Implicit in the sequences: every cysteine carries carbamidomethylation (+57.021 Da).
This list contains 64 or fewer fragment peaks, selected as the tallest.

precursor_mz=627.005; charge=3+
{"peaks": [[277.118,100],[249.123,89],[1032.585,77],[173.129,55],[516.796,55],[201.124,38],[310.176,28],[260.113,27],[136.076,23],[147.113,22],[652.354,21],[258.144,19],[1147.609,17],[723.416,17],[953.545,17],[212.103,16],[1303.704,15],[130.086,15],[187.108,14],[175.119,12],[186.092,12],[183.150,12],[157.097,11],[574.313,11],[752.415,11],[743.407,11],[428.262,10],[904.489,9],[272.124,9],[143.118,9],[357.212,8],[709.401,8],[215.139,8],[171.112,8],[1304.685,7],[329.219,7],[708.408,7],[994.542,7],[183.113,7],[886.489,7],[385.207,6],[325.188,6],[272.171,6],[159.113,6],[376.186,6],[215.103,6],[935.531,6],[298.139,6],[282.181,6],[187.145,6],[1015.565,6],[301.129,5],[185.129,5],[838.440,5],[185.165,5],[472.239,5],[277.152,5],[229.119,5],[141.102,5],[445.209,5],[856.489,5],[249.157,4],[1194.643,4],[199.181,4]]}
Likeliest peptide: FEVSLGVDPNIRIEYK - 0.99
Modified residues: none | Chemical formula: C86H135N21O26 | Monoisotopic mass: 1877.9887 Da | Share of listed intensity explained: 78% | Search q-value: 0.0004 | Organism: Caenorhabditis elegans | Measured neutral mass: 1877.993 Da | Order not fixed by the main ion series: F1-E2, S4-L5, G6-V7, N10-I11, R12-E14
Annotation:
130.086	y1-NH3+
136.076	imm(Y)
143.118	internal LG-CO
147.113	y1+
157.097	internal GV
159.113	internal VS-CO
171.112	internal LG
173.129	internal SL-CO
183.113	internal SL-H2O
187.108	internal VS
201.124	internal SL
212.103	internal PN
215.103	internal VD
229.119	internal EV
249.123	a2+
258.144	internal SLG
272.124	internal GVD
277.118	b2+
310.176	y2+
325.188	internal PNI
357.212	internal VSLG
376.186	b3+
385.207	internal LGVD
445.209	b4-H2O+
516.796	y8++
574.313	y9++
652.354	y11++
708.408	y5+
723.416	internal PNIRIE
743.407	y13-H2O++
752.415	y13++
935.531	y7+
1015.565	y8-NH3+
1032.585	y8+
1147.609	y9+
1303.704	y11+

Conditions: The study's record names Caenorhabditis elegans and Homo sapiens. Digested with trypsin. Instrument used: Q Exactive HF. Fragmentation used: HCD.